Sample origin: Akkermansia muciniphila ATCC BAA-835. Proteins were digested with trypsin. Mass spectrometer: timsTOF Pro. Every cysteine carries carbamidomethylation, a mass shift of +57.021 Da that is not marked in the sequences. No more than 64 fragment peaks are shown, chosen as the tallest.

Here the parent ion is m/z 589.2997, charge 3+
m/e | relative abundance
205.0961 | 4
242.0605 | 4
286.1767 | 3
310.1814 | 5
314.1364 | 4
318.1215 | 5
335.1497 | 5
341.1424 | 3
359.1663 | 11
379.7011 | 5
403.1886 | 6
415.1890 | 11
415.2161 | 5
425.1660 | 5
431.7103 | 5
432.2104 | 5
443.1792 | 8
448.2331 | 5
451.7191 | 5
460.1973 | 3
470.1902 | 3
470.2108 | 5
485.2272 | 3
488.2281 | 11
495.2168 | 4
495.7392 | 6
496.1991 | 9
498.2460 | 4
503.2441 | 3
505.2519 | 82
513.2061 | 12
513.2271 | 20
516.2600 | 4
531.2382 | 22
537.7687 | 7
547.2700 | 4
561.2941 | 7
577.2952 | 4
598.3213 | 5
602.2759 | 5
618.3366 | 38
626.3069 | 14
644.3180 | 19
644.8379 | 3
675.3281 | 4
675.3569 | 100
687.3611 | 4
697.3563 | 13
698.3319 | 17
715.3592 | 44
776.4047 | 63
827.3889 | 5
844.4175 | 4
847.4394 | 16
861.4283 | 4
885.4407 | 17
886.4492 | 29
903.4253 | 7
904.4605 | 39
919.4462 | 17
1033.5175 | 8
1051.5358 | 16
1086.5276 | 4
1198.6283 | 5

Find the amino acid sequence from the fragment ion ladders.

The neutral mass is 1764.877 Da for the 3+ precursor at m/z 589.2997.

y ions: C-terminus first, starting mass water plus a proton (19.018):
y2 335.1497: +316.1319 = a gap (could be C(+57.02) + R, in either order)
y3 448.2331: +113.0834 = L/I
y4 505.2519: +57.0188 = G
y5 618.3366: +113.0847 = L/I
y6 675.3569: +57.0203 = G
y7 776.4047: +101.0478 = T
y8 847.4394: +71.0347 = A
y9 904.4605: +57.0211 = G
y10 1051.5358: +147.0753 = F
MH+ minus the last y ion: 714.35 = a gap, not read here

b series, read from the N-terminus, beginning at a proton (1.007):
b(n) 460.1973: +459.1900 = a gap, not read here
b(n) 531.2382: +71.0409 = A
b(n) 644.3180: +113.0798 = L/I
b(n) 715.3592: +71.0412 = A
b(n) 919.4462: +204.0870 = a gap (could be F + G, in either order)

Reading, N- to C-terminus: [459.1900]ALAFGATGLGL[316.1319] (unresolved stretches are given as masses). L is written for L/I.

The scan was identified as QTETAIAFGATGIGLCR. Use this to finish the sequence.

Gap 459.1900 -> QTET (459.197)
Gap 316.1319 -> C(cam)R (316.132)
Whole peptide: calculated 1764.883 Da, measured 1764.877.

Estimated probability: 99%
Ions assigned:
205.0961: internal FG
286.1767: internal TAI
318.1215: y2-NH3
335.1497: y2
341.1424: b3-H2O
379.7011: y7-H2O++
415.2161: y8-H2O++
443.1792: b4-NH3
448.2331: y3
460.1973: b4
488.2281: y4-NH3
503.2441: a5
505.2519: y4
513.2271: b5-H2O
531.2382: b5
618.3366: y5
626.3069: b6-H2O
644.3180: b6
644.8379: y13-H2O++
675.3569: y6
687.3611: a7
698.3319: b7-NH3
715.3592: b7
776.4047: y7
844.4175: b8-H2O
847.4394: y8
886.4492: y9-H2O
904.4605: y9
919.4462: b9
1033.5175: y10-H2O
1051.5358: y10